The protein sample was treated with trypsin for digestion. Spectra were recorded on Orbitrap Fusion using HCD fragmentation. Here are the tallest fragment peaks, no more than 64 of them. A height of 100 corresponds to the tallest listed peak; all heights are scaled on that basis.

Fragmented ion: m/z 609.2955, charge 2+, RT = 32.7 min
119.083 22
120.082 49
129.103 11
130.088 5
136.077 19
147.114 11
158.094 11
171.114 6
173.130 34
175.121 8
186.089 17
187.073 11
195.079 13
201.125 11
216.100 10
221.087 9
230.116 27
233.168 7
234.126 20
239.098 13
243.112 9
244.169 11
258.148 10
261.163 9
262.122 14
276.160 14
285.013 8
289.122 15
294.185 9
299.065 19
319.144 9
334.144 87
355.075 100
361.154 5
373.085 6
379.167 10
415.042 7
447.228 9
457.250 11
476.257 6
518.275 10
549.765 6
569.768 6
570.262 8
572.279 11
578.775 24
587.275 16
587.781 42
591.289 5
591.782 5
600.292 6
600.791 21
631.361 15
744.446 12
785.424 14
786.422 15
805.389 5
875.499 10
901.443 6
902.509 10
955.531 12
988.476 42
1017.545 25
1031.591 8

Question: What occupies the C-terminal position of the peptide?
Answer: K, lysine.

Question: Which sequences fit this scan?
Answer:
#1 TQSDTIDYFK, probability 0.99

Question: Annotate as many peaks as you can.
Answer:
imm(F) 120.082
y1-H2O 129.103
y1-NH3 130.088
imm(Y) 136.077
y1 147.114
b2 230.116
y2 294.185
y3 457.250
y9-H2O^2 549.765
y4 572.279
prec-H2O^2 600.292
y7 901.443
y8 988.476

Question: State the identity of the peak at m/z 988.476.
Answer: m/z 988.476 corresponds to y8, i.e. the last 8 residues (SDTIDYFK), charge 1+.

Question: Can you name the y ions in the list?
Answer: y1, y2, y3, y4, y7 and y8.

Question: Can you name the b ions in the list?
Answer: b2.

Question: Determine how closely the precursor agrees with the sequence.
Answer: Since the calculated m/z is 609.2879, the error works out to +12.5 ppm.